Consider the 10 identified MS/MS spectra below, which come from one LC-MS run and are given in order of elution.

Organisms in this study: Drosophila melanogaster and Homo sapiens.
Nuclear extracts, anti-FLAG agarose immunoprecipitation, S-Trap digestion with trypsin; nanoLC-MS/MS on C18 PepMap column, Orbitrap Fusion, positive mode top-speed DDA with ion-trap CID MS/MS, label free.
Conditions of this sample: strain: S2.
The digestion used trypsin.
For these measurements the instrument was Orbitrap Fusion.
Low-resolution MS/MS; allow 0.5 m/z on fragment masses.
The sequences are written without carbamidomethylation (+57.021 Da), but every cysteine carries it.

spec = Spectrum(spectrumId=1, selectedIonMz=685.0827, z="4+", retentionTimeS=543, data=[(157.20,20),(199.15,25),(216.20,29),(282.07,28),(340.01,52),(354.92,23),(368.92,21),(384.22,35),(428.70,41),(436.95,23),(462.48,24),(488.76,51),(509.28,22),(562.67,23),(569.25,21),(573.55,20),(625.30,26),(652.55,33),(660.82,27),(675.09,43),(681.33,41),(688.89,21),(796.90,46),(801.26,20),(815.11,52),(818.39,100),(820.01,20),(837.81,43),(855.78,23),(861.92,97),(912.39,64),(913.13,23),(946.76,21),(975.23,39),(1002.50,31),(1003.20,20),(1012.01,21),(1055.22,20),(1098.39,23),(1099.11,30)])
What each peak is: y4+ (509.28) | y19+++ (675.09) | y15++ (818.39) | y16++ (861.92) | y17++ (912.39) | y20++ (1055.22) | y21++ (1098.39)
Candidate sequences:
1. AASQALSSPTTSSSSSSNTTTHHPHKK	high, 90%

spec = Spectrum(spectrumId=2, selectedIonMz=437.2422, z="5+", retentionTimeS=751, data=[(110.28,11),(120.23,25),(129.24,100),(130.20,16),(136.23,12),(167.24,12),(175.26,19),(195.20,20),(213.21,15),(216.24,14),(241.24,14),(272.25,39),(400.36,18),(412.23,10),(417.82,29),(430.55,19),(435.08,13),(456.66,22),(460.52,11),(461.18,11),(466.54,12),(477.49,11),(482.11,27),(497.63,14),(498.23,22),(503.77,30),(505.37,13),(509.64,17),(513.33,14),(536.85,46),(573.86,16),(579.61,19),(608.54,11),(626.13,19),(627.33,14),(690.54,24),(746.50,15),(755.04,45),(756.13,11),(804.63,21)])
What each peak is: y1+ (175.26) | b2-H2O+ (241.24) | y2+ (272.25) | y3+ (400.36) | y10+++ (417.82) | y7++ (435.08) | y4+ (513.33) | y13+++ (536.85) | y14+++ (579.61) | y15+++ (608.54) | y10++ (626.13) | y11++ (690.54) | y12++ (755.04) | y13++ (804.63)
Candidate sequences:
1. EETSKVEEERPKLNLKPR	very high, 99%

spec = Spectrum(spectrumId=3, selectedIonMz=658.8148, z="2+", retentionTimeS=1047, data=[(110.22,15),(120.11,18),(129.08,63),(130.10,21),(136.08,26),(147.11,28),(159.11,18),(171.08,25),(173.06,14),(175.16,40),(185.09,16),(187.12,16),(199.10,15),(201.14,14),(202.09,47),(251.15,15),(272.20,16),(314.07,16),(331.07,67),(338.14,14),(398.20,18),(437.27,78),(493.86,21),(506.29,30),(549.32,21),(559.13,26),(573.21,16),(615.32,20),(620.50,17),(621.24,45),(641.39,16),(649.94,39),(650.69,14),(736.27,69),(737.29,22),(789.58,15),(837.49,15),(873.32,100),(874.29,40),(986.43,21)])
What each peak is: immonium F (120.11) | y1+ (175.16) | b2-NH3+ (185.09) | b2+ (202.09) | b3-NH3+ (314.07) | b3+ (331.07) | y7++ (437.27) | y8++ (493.86) | y4+ (506.29) | y9-H2O++ (549.32) | y10++ (615.32) | y5+ (621.24) | p-H2O++ (649.94) | y6+ (736.27) | y6+ isotope (737.29) | y7+ (873.32) | y7+ isotope (874.29) | y8+ (986.43)
Candidate sequences:
1. SNELHDDFLAR	very high, 99%

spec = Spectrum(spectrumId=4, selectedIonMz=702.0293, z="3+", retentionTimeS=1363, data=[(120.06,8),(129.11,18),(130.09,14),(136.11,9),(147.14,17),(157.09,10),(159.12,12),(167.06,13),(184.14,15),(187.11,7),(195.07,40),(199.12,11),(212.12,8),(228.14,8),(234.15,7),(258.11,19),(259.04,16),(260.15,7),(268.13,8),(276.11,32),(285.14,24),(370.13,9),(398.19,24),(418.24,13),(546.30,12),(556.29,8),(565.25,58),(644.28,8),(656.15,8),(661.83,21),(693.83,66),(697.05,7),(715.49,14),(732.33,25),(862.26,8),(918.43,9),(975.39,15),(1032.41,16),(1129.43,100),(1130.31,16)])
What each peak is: y1-H2O+ (129.11) | immonium Y (136.11) | y1+ (147.14) | immonium W (159.12) | y3++ (195.07) | b3+ (268.13) | y3-H2O+ (370.13) | b10-H2O++ (556.29) | b10++ (565.25) | y6-NH3+ (644.28) | y7+ (732.33) | y10+ (975.39) | b10+ (1129.43) | b10+ isotope (1130.31)
Candidate sequences:
1. VAPPQSWYEAATAATTAQLK	high, 90%

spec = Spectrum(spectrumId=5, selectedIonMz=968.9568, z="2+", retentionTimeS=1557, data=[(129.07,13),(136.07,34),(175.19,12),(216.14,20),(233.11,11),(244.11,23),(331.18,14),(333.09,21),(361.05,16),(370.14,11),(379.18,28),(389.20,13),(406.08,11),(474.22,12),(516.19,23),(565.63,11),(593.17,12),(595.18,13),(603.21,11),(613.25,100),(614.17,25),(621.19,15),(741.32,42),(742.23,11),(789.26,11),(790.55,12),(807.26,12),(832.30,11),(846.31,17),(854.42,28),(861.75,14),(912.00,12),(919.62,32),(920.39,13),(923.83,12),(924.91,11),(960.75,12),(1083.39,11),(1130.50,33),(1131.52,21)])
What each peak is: y1+ (175.19) | a2+ (233.11) | y3+ (389.20) | b5+ (593.17) | y7+ (846.31)
Candidate sequences:
1. IFCGDLGNDVNDEVLTR	high, 90%

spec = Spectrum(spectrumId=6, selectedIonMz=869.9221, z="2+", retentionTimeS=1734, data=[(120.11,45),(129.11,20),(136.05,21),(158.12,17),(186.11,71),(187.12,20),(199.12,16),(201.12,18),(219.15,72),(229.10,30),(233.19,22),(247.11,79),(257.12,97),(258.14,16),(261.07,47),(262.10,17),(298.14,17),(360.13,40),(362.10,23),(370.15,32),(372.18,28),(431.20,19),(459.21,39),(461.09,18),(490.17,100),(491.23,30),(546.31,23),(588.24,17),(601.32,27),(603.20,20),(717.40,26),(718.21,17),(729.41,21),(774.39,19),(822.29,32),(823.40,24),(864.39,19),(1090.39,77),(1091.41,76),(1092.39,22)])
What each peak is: immonium F (120.11) | y1-H2O+ (129.11) | a2+ (219.15) | b2-H2O+ (229.10) | b2+ (247.11) | b4+ (461.09) | y4+ (490.17) | y4+ isotope (491.23) | y5+ (603.20) | y6+ (717.40) | y7+ (864.39) | y9+ (1090.39)
Candidate sequences:
1. VFVDSTPEFNLPMDK	very high, 99%

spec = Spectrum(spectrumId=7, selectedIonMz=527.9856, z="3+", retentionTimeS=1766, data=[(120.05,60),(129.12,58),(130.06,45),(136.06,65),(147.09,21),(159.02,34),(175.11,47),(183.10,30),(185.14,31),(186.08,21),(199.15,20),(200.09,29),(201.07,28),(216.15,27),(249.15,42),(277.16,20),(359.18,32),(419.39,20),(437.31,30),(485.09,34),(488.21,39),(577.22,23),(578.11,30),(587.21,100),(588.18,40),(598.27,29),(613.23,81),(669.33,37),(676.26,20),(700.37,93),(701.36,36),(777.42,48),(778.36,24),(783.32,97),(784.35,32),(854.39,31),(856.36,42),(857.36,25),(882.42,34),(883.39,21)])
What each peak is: a1+ (129.12) | y1+ (175.11) | y3+ (359.18) | b4+ (485.09) | y4+ (488.21) | y5+ (587.21) | y5+ isotope (588.18) | b5+ (598.27) | b6+ (669.33) | y6+ (700.37) | y6+ isotope (701.36) | b7+ (783.32) | b7+ isotope (784.35) | b8+ (882.42) | b8+ isotope (883.39)
Candidate sequences:
1. RLNTLANVLVEALR	very high, 99%

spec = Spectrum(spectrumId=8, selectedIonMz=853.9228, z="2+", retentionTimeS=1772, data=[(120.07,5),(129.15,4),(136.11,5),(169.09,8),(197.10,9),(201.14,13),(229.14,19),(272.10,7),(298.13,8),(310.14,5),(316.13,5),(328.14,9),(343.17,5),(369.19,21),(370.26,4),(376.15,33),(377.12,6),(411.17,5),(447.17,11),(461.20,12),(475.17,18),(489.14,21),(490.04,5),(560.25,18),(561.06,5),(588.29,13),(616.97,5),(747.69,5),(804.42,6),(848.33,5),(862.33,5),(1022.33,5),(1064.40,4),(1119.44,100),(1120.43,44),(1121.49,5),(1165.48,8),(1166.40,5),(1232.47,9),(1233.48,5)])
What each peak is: immonium F (120.07) | a2+ (169.09) | b2+ (197.10) | y2+ (272.10) | b3-H2O+ (310.14) | b3+ (328.14) | y3+ (343.17) | a4+ (447.17) | b4+ (475.17) | a5+ or y10++ (560.25) | b5+ (588.29) | y11++ (616.97) | y14++ (804.42) | y7+ (848.33) | y9+ (1022.33) | y10+ (1119.44) | y10+ isotope (1120.43) | y11+ (1232.47)
Candidate sequences:
1. VPMFLPSSCLTMAPR	very high, 99%

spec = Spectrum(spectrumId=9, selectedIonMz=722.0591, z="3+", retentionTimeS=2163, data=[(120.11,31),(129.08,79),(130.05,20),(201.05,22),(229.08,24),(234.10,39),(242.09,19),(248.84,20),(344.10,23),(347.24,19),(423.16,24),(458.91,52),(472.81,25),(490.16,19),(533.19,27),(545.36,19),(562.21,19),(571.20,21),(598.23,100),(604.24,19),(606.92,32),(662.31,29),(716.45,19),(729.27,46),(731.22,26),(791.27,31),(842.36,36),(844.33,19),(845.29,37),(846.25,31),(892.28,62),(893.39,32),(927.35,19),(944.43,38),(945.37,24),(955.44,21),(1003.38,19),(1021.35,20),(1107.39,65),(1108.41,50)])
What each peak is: immonium F (120.11) | y1-H2O+ (129.08) | y2+ (234.10) | b2+ (242.09) | y3+ (347.24) | b7++ (423.16) | b8++ (472.81) | b4+ (490.16) | y4+ (533.19) | y9-H2O++ (545.36) | y5+ (662.31) | b6+ (731.22) | y6+ (791.27) | b7+ (845.29) | y7+ (892.28) | y7+ isotope (893.39) | b8-NH3+ (927.35) | b8+ (944.43) | b8+ isotope (945.37) | y8-NH3+ (1003.38) | y9+ (1107.39) | y9+ isotope (1108.41)
Candidate sequences:
1. IKTFLQNVLSQTEEWLSK	very high, 99%

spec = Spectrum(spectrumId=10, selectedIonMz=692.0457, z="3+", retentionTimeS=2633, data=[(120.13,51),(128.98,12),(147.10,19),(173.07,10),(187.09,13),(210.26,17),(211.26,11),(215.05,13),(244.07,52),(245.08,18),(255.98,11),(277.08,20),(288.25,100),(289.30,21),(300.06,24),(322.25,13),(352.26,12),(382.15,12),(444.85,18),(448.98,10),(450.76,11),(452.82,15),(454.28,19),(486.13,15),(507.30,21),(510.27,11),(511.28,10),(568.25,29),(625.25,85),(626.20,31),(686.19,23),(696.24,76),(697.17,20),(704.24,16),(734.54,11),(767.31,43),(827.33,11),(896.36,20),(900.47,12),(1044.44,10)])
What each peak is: immonium F (120.13) | y1-H2O+ (128.98) | y1+ (147.10) | b2+ (187.09) | y2+ (244.07) | y5++ (255.98) | b3+ (300.06) | y10++ (448.98) | y4+ (454.28) | b10-H2O++ (507.30) | y6+ (568.25) | y7+ (625.25) | y7+ isotope (626.20) | y8+ (696.24) | y8+ isotope (697.17) | b7+ (704.24) | y9+ (767.31) | y10+ (896.36) | b9-H2O+ (900.47)
Candidate sequences:
1. ADIFSLGITLFEAAGGGPLPK	very high, 99%